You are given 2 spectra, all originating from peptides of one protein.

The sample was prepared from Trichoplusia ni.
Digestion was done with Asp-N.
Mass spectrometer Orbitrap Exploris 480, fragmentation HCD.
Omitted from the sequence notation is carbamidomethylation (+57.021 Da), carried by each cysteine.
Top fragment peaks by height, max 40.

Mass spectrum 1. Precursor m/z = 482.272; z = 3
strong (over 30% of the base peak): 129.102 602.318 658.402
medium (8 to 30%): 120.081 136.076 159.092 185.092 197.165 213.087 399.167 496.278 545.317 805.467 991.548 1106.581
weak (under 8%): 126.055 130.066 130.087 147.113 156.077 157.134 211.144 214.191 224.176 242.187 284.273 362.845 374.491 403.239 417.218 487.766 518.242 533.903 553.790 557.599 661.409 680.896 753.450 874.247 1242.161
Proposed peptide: KIPDWFLNRQK, 99%
Labelled peaks: {"Imm-F": 120.081, "y1-18": 129.102, "y1-17": 130.087, "y1": 147.113, "Imm-W": 159.092, "internal PD-28": 185.092, "internal IP": 211.144, "internal PD": 213.087, "a2": 214.191, "b2-18": 224.176, "b2": 242.187, "internal PDW": 399.167, "y6^2": 403.239, "y7-17^2": 487.766, "y7^2": 496.278, "y4": 545.317, "y8^2": 553.790, "y9^2": 602.318, "y5": 658.402, "y6": 805.467, "y7": 991.548, "y8": 1106.581}

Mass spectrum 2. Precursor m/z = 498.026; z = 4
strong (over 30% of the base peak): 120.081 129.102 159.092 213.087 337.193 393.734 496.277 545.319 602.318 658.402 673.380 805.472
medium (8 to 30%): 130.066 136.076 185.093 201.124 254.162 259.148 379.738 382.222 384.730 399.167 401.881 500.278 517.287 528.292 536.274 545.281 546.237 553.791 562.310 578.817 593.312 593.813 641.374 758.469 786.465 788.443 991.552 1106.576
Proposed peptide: PRQYKIPDWFLNRQK, 99%
Labelled peaks: {"Imm-F": 120.081, "y1-18": 129.102, "Imm-Y": 136.076, "Imm-W": 159.092, "internal PD-28": 185.093, "internal PD": 213.087, "b2": 254.162, "b5^2": 337.193, "b3": 382.222, "b6-18^2": 384.730, "b6^2": 393.734, "internal PDW": 399.167, "y9^3": 401.881, "y7^2": 496.277, "a4": 517.287, "y4-17": 528.292, "b4": 545.281, "y4": 545.319, "internal PDWF": 546.237, "y8^2": 553.791, "y9-18^2": 593.312, "y9-18^2 iso1": 593.813, "y9^2": 602.318, "y5-17": 641.374, "y5": 658.402, "b5": 673.380, "a6": 758.469, "b6": 786.465, "y6-17": 788.443, "y6": 805.472, "y7": 991.552, "y8": 1106.576}

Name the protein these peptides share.
Small ribosomal subunit protein uS13 (LOC113493481, A0A2H4WW82).

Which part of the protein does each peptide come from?
PRQYKIPDWFLNRQK (74-88), KIPDWFLNRQK (78-88).

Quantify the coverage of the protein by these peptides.
15 of 152 amino acid residues (10%).